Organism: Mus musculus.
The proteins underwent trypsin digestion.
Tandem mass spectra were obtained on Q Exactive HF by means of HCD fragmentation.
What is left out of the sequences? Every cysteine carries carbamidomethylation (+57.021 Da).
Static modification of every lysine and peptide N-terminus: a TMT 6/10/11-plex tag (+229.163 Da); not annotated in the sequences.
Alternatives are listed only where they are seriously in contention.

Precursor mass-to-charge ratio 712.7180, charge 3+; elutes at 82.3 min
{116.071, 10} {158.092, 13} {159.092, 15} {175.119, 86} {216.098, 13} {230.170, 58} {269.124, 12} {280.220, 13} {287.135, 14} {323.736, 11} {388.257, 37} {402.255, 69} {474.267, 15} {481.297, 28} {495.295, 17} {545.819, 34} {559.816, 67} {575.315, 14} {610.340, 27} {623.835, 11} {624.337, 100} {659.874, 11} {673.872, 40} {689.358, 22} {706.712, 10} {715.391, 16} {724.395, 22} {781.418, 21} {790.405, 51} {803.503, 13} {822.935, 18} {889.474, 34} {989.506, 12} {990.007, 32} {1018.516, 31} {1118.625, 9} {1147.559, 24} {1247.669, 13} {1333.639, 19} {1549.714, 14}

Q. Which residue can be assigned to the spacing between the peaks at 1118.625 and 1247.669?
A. The difference is 129.044, which corresponds to glutamate (E), residue mass 129.043.

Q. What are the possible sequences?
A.
- KSEWEEVTNTAVER [99%]

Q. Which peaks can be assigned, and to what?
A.
m/z 158.09: y1-NH3
m/z 159.09: immonium W
m/z 175.12: y1
m/z 216.10: internal TN
m/z 230.17: intact tag
m/z 287.14: y2-NH3
m/z 402.26: b3++
m/z 474.27: y4
m/z 495.30: b4++
m/z 559.82: b5++
m/z 575.32: y5
m/z 624.34: b6++
m/z 673.87: b7++
m/z 689.36: y6
m/z 706.71: precursor-H2O+++
m/z 715.39: b8-H2O++
m/z 724.40: b8++
m/z 781.42: b9++
m/z 790.41: y7
m/z 803.50: b3
m/z 822.94: b10-H2O++
m/z 889.47: y8
m/z 1018.52: y9
m/z 1118.63: b5
m/z 1147.56: y10
m/z 1247.67: b6
m/z 1333.64: y11
m/z 1549.71: y13

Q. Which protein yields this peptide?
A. Titin (Ttn, A2ASS6), residues 17332 to 17345.